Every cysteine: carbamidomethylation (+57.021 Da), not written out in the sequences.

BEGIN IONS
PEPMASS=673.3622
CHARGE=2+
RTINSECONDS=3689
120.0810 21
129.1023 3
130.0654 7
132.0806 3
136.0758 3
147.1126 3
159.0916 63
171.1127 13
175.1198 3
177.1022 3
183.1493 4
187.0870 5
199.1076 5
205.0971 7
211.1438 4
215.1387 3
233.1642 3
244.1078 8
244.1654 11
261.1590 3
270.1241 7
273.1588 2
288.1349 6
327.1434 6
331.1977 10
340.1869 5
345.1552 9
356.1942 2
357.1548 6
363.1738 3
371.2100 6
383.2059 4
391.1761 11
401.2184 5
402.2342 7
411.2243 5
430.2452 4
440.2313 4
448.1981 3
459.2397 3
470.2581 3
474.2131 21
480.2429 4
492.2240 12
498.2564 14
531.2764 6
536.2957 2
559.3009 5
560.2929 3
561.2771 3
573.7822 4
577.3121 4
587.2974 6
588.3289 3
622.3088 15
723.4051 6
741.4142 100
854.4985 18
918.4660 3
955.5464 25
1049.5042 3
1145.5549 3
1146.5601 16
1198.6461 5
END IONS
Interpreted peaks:
* 147.1126 = y1
* 244.1654 = y2
* 331.1977 = y3
* 402.2342 = y4
* 531.2764 = y5
* 741.4142 = y7
* 371.2100 = y7++
* 854.4985 = y8
* 955.5464 = y9
* 1198.6461 = y11
* 205.0971 = b2
* 391.1761 = b3
* 492.2240 = b4
* 129.1023 = y1-H2O
* 723.4051 = y7-H2O
* 187.0870 = b2-H2O
* 474.2131 = b4-H2O
* 587.2974 = b5-H2O
* 177.1022 = a2
* 183.1493 = int(IP-CO)
* 211.1438 = int(IP)
* 215.1387 = int(TI)
* 244.1078 = int(GW)
* 270.1241 = int(WT-H2O)
* 288.1349 = int(WT)
* 327.1434 = int(GWT-H2O)
* 340.1869 = int(PIE)
* 345.1552 = int(GWT)
* 383.2059 = int(WTI-H2O)
* 401.2184 = int(WTI)
* 411.2243 = int(PIEA)
* 498.2564 = int(PIEAS)
* 120.0810 = Imm-F
* 159.0916 = Imm-W
Peptide call: FGWTIPIEASPK (confident)
Chemical formula: C65H96N14O17; Theoretical neutral mass: 1344.7078 Da; Mass error: +1.5 ppm; Intensity explained: 76%; Bonds covered: 10 of 11; From protein: non-specific serine/threonine protein kinase (PSYICH_LOCUS4557, A0A9P0CR31); Residues: 5545-5556; Organism: Psylliodes chrysocephalus; Observed mass: 1344.710 Da; Order not fixed by the main ion series: P6-I7

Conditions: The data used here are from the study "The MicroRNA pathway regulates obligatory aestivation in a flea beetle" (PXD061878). The biological material was derived from Psylliodes chrysocephalus. Sample conditions: material: whole body, adult females (pool of 4). Digestion protease: trypsin. Acquisition details: instrument Q Exactive, fragmentation HCD.